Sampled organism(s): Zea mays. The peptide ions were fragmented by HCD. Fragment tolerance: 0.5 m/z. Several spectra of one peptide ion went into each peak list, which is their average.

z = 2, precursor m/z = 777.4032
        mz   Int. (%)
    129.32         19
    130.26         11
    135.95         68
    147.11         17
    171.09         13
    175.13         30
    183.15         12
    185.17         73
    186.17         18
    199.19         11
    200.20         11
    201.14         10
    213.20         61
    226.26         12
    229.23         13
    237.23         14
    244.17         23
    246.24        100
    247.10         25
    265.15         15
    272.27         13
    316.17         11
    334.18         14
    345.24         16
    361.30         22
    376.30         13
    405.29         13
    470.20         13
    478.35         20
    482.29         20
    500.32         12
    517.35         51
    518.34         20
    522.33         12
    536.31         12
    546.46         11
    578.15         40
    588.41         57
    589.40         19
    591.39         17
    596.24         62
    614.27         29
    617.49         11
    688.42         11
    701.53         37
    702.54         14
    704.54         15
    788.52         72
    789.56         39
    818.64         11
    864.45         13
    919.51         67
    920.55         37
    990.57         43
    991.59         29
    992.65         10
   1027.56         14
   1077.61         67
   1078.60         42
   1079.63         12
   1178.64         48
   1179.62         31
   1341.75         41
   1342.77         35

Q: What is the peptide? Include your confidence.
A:
- VIYTSAMSLAGVDAR 99%

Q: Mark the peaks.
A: 175.13 y1 | 246.24 y2 | 361.30 y3 | 517.35 y5 | 588.41 y6 | 701.53 y7 | 788.52 y8 | 919.51 y9 | 990.57 y10 | 1077.61 y11 | 1178.64 y12 | 1341.75 y13 | 213.20 b2 | 376.30 b3 | 229.23 y2-NH3 | 500.32 y5-NH3 | 546.46 b5-H2O | 617.49 b6-H2O | 185.17 a2 | 536.31 a5 | 518.34 y5 isotope | 589.40 y6 isotope | 702.54 y7 isotope | 789.56 y8 isotope | 920.55 y9 isotope | 991.59 y10 isotope | 1078.60 y11 isotope | 1179.62 y12 isotope | 1342.77 y13 isotope

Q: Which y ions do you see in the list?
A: y1, y2, y3, y5, y6, y7, y8, y9, y10, y11, y12 and y13.

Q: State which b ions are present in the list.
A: b2 and b3.

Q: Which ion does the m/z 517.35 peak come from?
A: m/z 517.35 is y5: the last 5 residues (GVDAR), charge 1+.